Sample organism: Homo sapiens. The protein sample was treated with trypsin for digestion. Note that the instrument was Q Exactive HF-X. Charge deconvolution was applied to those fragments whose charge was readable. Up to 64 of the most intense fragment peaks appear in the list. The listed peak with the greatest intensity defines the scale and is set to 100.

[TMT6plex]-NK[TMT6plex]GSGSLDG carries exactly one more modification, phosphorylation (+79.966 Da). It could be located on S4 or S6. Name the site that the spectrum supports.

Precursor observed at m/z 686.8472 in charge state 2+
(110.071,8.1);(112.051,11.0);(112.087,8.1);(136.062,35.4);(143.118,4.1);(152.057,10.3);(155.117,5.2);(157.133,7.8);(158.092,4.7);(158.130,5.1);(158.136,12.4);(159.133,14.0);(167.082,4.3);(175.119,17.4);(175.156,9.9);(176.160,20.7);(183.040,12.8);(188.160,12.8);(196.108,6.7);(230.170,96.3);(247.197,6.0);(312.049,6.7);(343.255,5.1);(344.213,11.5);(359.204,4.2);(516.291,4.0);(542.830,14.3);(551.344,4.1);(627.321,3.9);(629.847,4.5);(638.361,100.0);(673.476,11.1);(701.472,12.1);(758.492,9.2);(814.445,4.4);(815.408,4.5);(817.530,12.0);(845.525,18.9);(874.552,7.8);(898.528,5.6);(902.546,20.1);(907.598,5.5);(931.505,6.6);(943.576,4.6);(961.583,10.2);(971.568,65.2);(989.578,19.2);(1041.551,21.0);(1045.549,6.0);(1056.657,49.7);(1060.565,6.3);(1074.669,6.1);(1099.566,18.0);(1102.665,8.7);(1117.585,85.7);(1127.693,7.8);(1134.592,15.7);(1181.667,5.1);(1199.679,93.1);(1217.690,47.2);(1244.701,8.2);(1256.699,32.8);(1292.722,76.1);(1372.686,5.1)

[TMT6plex]-NK[TMT6plex]GSGS[Phospho]LDG, with S6 as the site. Looking at b4 at 845.525 and b5 at 902.546, the match is with S6, not with S4.

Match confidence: 0.99
Ions assigned: 344.213 = b1 | 701.472 = b2 | 758.492 = b3 | 845.525 = b4 | 902.546 = b5 | 931.505 = y8-H3PO4 | 971.568 = b6-H3PO4 | 542.830 = b7-H3PO4^2 | 1199.679 = b8-H3PO4 | 673.476 = a2 | 817.530 = a4 | 874.552 = a5 | 1372.686 = parent | 230.170 = tag ion